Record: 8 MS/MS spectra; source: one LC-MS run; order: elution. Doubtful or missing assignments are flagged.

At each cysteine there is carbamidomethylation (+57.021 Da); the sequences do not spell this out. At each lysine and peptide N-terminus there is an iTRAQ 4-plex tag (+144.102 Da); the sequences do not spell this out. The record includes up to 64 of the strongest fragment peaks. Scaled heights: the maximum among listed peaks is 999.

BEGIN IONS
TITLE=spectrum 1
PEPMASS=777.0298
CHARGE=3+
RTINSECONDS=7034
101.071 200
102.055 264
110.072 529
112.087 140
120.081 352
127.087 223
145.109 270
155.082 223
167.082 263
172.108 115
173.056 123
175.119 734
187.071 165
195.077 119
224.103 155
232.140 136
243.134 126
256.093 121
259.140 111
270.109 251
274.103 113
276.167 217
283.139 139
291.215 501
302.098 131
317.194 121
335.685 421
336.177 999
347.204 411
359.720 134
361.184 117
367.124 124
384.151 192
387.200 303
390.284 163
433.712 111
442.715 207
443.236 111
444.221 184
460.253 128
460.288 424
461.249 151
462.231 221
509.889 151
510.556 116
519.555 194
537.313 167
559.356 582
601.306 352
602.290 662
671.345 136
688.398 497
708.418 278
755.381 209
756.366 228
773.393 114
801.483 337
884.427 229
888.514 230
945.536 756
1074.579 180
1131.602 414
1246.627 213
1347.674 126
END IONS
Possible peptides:
* ADSPSPGQGT[Phospho]RGRPLDT[Phospho]RR as its M+1 isotope, probability 0.60
* T[Phospho]QSNNAENKRPEEETGR as its M+1 isotope, probability 0.05
Different peptides fit this precursor.
Peak labels (best match):
m/z 175.119: y_1
m/z 602.290: b_5
m/z 145.109: cleaved tag
m/z 884.427: b_8
m/z 756.366: b_7
m/z 101.071: imm Q
m/z 112.087: imm R-NH3

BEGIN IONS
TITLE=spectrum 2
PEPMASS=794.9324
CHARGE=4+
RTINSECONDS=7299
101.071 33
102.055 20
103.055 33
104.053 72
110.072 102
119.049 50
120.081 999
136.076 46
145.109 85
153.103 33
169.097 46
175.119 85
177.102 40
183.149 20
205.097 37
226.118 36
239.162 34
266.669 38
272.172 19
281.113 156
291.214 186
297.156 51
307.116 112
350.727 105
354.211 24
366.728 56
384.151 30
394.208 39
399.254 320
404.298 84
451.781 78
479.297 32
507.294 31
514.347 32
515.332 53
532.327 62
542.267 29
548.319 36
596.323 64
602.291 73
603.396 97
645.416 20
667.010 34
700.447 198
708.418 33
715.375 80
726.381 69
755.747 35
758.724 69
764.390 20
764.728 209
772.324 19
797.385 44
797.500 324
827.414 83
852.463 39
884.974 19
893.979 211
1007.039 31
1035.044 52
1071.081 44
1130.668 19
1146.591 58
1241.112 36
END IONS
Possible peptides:
* KDLSLGLDDSRTNT[Phospho]PQGVLPPAQLK as its M+1 isotope, probability 0.90
Explained intensity: 43%
Peak labels:
m/z 797.500: y_6
m/z 399.254: y_6^2
m/z 893.979: b_14-H3PO4^2
m/z 700.447: y_5
m/z 291.214: y_1
m/z 350.727: y_5^2
m/z 603.396: y_4
m/z 145.109: cleaved tag
m/z 404.298: y_2
m/z 451.781: b_6^2
m/z 758.724: y_19^3
m/z 532.327: b_2
m/z 366.728: b_4^2
m/z 515.332: y_3-NH3
m/z 1035.044: b_17-H3PO4^2
m/z 297.156: int. PAQ
m/z 852.463: b_13^2
m/z 394.208: int. PPAQ
m/z 266.669: b_2^2
m/z 101.071: imm Q
m/z 514.347: y_3-H2O
m/z 507.294: int. PPAQL
m/z 645.416: b_3
m/z 1130.668: b_8

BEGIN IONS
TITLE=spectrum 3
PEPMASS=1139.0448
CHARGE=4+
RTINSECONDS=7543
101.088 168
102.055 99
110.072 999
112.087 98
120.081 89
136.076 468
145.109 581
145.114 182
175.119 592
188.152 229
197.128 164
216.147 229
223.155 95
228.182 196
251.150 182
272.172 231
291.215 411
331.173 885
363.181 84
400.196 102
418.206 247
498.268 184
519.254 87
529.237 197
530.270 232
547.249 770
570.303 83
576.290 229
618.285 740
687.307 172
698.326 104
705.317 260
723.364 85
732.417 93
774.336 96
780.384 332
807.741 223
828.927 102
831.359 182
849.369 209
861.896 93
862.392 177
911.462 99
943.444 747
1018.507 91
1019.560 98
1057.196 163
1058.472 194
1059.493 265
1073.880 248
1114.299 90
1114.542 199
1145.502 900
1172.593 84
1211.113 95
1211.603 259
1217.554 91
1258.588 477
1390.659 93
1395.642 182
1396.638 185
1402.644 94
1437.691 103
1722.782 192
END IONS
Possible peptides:
* ADSEASSGPLLDDKASSKNDLQS[Phospho]PTEHISDYGFGGVMGR as its M+2 isotope, probability 0.65
* ADSEASSGPLLDDKASSKN[Deamidated]DLQS[Phospho]PTEHISDYGFGGVMGR as its M+1 isotope, probability 0.25
The 1 Da shift has two readings: isotope or deamidation.
Peak labels (best match):
m/z 110.072: imm H
m/z 1145.502: y_11
m/z 331.173: b_2
m/z 547.249: b_4
m/z 943.444: y_9
m/z 618.285: b_5
m/z 175.119: y_1
m/z 145.109: cleaved tag
m/z 1258.588: y_12
m/z 136.076: imm Y
m/z 780.384: y_8
m/z 705.317: b_6
m/z 418.206: b_3
m/z 216.147: b_1
m/z 576.290: y_6
m/z 188.152: a_1
m/z 807.741: b_20^3
m/z 849.369: b_8
m/z 529.237: b_4-H2O
m/z 1058.472: y_10
m/z 1722.782: y_16
m/z 1396.638: y_13 isotope
m/z 1395.642: y_13
m/z 251.150: int. HI
m/z 831.359: b_8-H2O
m/z 862.392: y_16^2 isotope
m/z 687.307: b_6-H2O
m/z 698.326: y_13^2
m/z 400.196: b_3-H2O
m/z 828.927: b_14-H2O^2
m/z 102.055: imm E
m/z 112.087: imm R-NH3
m/z 774.336: b_7-H2O
m/z 223.155: int. HI-CO
m/z 1211.113: b_20^2
m/z 1402.644: b_13
m/z 861.896: y_16^2
m/z 120.081: imm F
m/z 519.254: a_4
m/z 723.364: y_7
m/z 363.181: y_3
m/z 1172.593: b_11

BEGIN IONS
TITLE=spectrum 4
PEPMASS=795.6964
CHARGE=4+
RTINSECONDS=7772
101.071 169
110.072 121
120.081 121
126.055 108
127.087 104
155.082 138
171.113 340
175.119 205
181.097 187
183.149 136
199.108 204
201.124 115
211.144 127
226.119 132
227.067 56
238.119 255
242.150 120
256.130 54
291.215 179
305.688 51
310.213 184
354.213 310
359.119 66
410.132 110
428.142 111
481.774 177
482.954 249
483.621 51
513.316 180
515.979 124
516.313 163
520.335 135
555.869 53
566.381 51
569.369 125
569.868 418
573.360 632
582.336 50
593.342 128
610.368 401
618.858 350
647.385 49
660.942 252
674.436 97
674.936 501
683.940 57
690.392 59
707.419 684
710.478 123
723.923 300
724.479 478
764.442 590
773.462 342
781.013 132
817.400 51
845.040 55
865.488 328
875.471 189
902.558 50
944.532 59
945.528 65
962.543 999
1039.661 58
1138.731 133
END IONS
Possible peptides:
* SKS[Phospho]PPKVPIVIQDDSLPTGPPPQIR as its M+1 isotope, probability 0.80
* S[Phospho]KSPPKVPIVIQDDSLPTGPPPQIR as its M+1 isotope, probability 0.15
The site of the modification is ambiguous.
Peak labels (best match):
m/z 962.543: y_9
m/z 707.419: y_6
m/z 573.360: b_3-H3PO4
m/z 764.442: y_7
m/z 674.936: b_9-H3PO4^2
m/z 724.479: b_10-H3PO4^2
m/z 569.868: b_7-H3PO4^2
m/z 610.368: y_5
m/z 618.858: b_7^2
m/z 773.462: b_10^2
m/z 171.113: int. PT-CO
m/z 865.488: y_8
m/z 354.213: y_6^2
m/z 723.923: b_9^2
m/z 238.119: int. PTG-H2O
m/z 482.954: b_9^3
m/z 175.119: y_1
m/z 199.108: int. PT
m/z 181.097: int. PT-H2O
m/z 310.213: int. VPI
m/z 513.316: y_4
m/z 481.774: y_9^2
m/z 101.071: imm Q
m/z 516.313: b_10^3 isotope
m/z 155.082: int. GP
m/z 183.149: int. PI-CO
m/z 520.335: b_6-H3PO4^2
m/z 1138.731: b_7-H3PO4
m/z 781.013: b_11-H3PO4^2
m/z 226.119: int. PQ
m/z 593.342: y_5-NH3
m/z 211.144: int. PI
m/z 515.979: b_10^3
m/z 242.150: int. IQ
m/z 201.124: int. SL
m/z 127.087: int. GP-CO
m/z 359.119: int. QDD
m/z 945.528: y_9-H2O isotope
m/z 690.392: y_6-NH3
m/z 944.532: y_9-H2O
m/z 1039.661: b_6-H3PO4
m/z 845.040: b_12-H3PO4^2
m/z 256.130: int. PTG
m/z 566.381: int. PPKV
m/z 305.688: y_5^2
m/z 902.558: b_13-H3PO4^2

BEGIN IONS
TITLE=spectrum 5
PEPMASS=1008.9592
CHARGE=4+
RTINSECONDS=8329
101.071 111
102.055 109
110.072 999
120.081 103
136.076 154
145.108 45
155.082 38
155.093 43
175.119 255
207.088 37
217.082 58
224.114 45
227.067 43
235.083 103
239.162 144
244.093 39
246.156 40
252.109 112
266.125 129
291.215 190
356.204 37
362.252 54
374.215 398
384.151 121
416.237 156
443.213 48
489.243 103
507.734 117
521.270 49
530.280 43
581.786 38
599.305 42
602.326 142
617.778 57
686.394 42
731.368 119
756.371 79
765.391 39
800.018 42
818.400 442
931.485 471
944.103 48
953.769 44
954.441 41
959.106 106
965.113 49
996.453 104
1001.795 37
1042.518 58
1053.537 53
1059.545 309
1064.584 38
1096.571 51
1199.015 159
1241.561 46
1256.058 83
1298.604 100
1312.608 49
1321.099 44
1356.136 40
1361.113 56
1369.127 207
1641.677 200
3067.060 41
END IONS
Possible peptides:
* RDNPEEEYGYEDLRESSNS[Phospho]LLNHQLSEIDQAR as its M+2 isotope, probability 0.30
* RDNPEEEYGYEDLRESS[Phospho]NSLLNHQLSEIDQAR as its M+2 isotope, probability 0.30
* RDNPEEEYGYEDLRES[Phospho]SNSLLNHQLSEIDQAR as its M+2 isotope, probability 0.30
* RDNPEEEYGYEDLRES[Phospho]SN[Deamidated]SLLNHQLSEIDQAR as its M+1 isotope, probability 0.05
Peak labels (best match):
m/z 110.072: imm H
m/z 931.485: y_8
m/z 818.400: y_7
m/z 374.215: y_3
m/z 1059.545: y_9
m/z 175.119: y_1
m/z 1369.127: b_22-H3PO4^2
m/z 1641.677: b_12
m/z 1199.015: b_19-H3PO4^2
m/z 416.237: b_2
m/z 136.076: imm Y
m/z 602.326: y_5
m/z 266.125: int. HQ
m/z 731.368: y_6
m/z 507.734: b_7^2
m/z 252.109: int. NH
m/z 101.071: imm Q
m/z 102.055: imm E
m/z 489.243: y_4
m/z 756.371: b_5
m/z 1042.518: y_9-NH3
m/z 217.082: int. ES
m/z 617.778: b_9^2
m/z 521.270: y_9-H2O^2
m/z 443.213: b_6^2
m/z 145.108: cleaved tag
m/z 224.114: int. NH-CO
m/z 530.280: b_3
m/z 246.156: y_2
m/z 244.093: int. DQ
m/z 356.204: y_3-H2O

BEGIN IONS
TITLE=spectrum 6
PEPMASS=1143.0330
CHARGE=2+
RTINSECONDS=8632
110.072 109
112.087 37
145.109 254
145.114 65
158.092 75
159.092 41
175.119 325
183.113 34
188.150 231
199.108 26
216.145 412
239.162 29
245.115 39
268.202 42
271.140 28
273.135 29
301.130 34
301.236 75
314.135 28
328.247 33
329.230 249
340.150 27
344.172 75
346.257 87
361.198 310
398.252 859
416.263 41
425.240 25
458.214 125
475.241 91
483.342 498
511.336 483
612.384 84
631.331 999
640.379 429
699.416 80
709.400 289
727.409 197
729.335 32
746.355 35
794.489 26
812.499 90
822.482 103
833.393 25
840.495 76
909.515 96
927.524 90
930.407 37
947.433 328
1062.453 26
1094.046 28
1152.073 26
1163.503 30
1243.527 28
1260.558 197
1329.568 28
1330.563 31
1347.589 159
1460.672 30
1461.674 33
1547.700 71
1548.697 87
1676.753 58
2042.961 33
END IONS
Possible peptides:
* ALSIES[Phospho]LSPTDNSN[Deamidated]GVNWR, probability 0.90
Explained intensity: 77%
Peak labels:
m/z 631.331: y_5
m/z 398.252: b_3-H2O
m/z 511.336: b_4-H2O
m/z 640.379: b_5-H2O
m/z 216.145: b_1
m/z 947.433: y_8
m/z 175.119: y_1
m/z 361.198: y_2
m/z 145.109: cleaved tag
m/z 329.230: b_2
m/z 188.150: a_1
m/z 1260.558: y_11
m/z 727.409: b_6-H3PO4
m/z 1347.589: y_12
m/z 458.214: y_3-NH3
m/z 475.241: y_3
m/z 927.524: b_8-H3PO4
m/z 840.495: b_7-H3PO4
m/z 344.172: y_2-NH3
m/z 158.092: y_1-NH3
m/z 301.236: a_2
m/z 416.263: b_3
m/z 159.092: imm W
m/z 930.407: y_8-NH3
m/z 112.087: imm R-NH3
m/z 746.355: y_6
m/z 301.130: int. NW
m/z 1461.674: y_13 isotope
m/z 729.335: y_6-NH3
m/z 1330.563: y_12-NH3
m/z 1460.672: y_13
m/z 1163.503: y_10
m/z 273.135: int. NW-CO
m/z 1094.046: p-H3PO4^2
m/z 271.140: int. GVN
m/z 1329.568: y_12-H2O
m/z 1243.527: y_11-NH3
m/z 314.135: int. PTD
m/z 199.108: int. PT
m/z 1062.453: y_9
m/z 833.393: y_7

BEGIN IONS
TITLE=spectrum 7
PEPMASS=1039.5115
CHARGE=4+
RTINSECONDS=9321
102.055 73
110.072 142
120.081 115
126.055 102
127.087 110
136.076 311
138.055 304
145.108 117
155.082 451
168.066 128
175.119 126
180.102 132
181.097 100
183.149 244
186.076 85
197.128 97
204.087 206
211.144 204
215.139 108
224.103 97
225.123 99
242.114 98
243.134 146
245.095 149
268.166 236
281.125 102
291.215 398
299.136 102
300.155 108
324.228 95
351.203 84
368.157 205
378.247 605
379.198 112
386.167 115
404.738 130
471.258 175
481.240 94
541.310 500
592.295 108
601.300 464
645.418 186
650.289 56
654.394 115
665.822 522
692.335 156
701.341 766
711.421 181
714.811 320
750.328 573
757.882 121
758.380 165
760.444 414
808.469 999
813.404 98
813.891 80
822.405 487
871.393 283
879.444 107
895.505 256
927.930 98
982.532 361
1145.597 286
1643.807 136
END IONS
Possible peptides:
* KLDDQS[Phospho]EDEALELEGPLIM[Oxidation]PGSGSIYSSPGLYSK as its M+1 isotope, probability 0.98
Explained intensity: 80%
Peak labels:
m/z 808.469: y_6
m/z 701.341: b_10-H3PO4^2
m/z 378.247: y_2
m/z 750.328: b_10^2
m/z 665.822: b_9-H3PO4^2
m/z 541.310: y_3
m/z 822.405: b_12-H3PO4^2
m/z 601.300: b_8-H3PO4^2
m/z 155.082: int. GP
m/z 760.444: b_4
m/z 291.215: y_1
m/z 982.532: y_8
m/z 714.811: b_9^2
m/z 136.076: imm Y
m/z 1145.597: y_9
m/z 871.393: b_12^2
m/z 895.505: y_7
m/z 183.149: int. PL-CO
m/z 268.166: int. GPL
m/z 211.144: int. PL
m/z 645.418: b_3
m/z 711.421: y_5
m/z 758.380: b_11-H3PO4^2 isotope
m/z 245.095: int. M[Oxidation]P
m/z 243.134: int. LE
m/z 1643.807: b_12-H3PO4
m/z 404.738: y_6^2
m/z 757.882: b_11-H3PO4^2
m/z 145.108: cleaved tag
m/z 386.167: int. PGSGS
m/z 654.394: y_4
m/z 127.087: int. GP-CO
m/z 215.139: int. LE-CO
m/z 300.155: int. LEG
m/z 299.136: int. PGSG
m/z 225.123: int. LE-H2O
m/z 927.930: b_13^2
m/z 242.114: int. PGS
m/z 224.103: int. PGS-H2O
m/z 324.228: int. PLI
m/z 102.055: imm E
m/z 650.289: b_8^2

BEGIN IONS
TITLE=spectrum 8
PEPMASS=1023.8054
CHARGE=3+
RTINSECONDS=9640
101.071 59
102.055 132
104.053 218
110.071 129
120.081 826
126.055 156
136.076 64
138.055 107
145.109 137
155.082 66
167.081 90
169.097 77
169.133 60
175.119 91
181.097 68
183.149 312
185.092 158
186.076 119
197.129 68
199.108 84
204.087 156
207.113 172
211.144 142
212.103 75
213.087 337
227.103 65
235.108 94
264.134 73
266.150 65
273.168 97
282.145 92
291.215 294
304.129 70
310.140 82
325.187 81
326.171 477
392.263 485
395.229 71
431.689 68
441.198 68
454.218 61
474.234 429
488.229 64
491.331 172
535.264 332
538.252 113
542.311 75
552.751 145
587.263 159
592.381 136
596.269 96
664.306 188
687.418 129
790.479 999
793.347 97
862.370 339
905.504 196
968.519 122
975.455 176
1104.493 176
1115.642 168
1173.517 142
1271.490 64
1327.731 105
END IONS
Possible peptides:
* QFDEES[Phospho]LESFSSMPDPIDPTTVTK as its M+1 isotope, probability 0.99
Explained intensity: 70%
Peak labels:
m/z 790.479: y_6
m/z 120.081: imm F
m/z 392.263: y_2
m/z 326.171: int. DPI
m/z 862.370: b_6-H3PO4
m/z 213.087: int. PD
m/z 535.264: b_3
m/z 183.149: int. PI-CO
m/z 291.215: y_1
m/z 104.053: imm M
m/z 905.504: y_7
m/z 664.306: b_4
m/z 1104.493: b_8-H3PO4
m/z 975.455: b_7-H3PO4
m/z 491.331: y_3
m/z 207.113: int. SF-CO
m/z 1115.642: y_9
m/z 185.092: int. PD-CO
m/z 211.144: int. PI
m/z 145.109: cleaved tag
m/z 592.381: y_4
m/z 102.055: imm E
m/z 538.252: int. PDPID
m/z 1327.731: y_11
m/z 273.168: b_1
m/z 793.347: b_5
m/z 235.108: int. SF
m/z 199.108: int. PT
m/z 310.140: int. PDP
m/z 181.097: int. PT-H2O
m/z 441.198: int. DPID
m/z 1271.490: b_9-H2O
m/z 101.071: imm Q

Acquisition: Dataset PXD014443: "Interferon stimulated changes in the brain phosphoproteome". Sample source (organism): Mus musculus. The study asks how type I interferon (IFN-α) changes protein phosphorylation in the brain. Primary mouse microglia and astrocytes were treated with IFN-α for 0, 5, 15 and 30 min, and cerebella of transgenic GIFN39 mice with brain-targeted IFN-α production were compared with wild-type mice. Conditions were multiplexed with isobaric labels, and peptides were split into phospho-enriched and non-phosphorylated populations with HILIC fractionation. Conditions of this sample: material: primary astrocytes; extract: singly phosphorylated peptides; fraction: 2. The digest was prepared with trypsin. Spectrometer: Q Exactive.